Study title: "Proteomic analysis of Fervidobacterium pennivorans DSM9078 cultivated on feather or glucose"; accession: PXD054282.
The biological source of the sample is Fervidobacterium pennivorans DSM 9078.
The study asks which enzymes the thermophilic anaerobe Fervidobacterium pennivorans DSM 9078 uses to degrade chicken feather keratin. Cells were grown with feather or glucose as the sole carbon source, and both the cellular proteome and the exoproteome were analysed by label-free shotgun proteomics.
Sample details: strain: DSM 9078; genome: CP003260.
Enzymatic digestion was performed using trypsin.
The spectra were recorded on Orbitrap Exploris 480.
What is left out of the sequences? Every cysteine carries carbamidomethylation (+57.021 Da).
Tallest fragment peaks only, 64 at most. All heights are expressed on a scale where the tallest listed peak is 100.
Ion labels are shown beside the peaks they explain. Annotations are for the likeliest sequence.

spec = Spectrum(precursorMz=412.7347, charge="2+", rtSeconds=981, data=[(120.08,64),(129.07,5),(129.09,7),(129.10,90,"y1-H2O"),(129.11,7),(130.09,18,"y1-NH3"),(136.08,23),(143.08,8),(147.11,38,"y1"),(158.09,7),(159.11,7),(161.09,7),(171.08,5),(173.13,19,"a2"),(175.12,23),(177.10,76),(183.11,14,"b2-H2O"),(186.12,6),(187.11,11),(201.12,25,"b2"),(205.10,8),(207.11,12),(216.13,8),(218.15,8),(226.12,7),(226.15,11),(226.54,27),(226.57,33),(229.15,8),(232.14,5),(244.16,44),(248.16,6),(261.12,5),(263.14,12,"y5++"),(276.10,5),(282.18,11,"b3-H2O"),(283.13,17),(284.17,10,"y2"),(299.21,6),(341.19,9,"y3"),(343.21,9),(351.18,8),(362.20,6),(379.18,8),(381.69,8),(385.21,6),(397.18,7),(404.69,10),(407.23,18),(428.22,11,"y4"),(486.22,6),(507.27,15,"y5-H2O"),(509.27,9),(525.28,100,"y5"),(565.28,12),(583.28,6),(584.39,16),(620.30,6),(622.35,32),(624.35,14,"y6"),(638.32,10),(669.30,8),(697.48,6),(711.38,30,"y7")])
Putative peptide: ISVPSGHK (0.99)
Mods: none
Monoisotopic mass: 823.4552 Da
Mass error: -0.4 ppm
Bonds covered: 7 of 7
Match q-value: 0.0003
Protein's organism: Fervidobacterium pennivorans
Neutral mass: 823.455 Da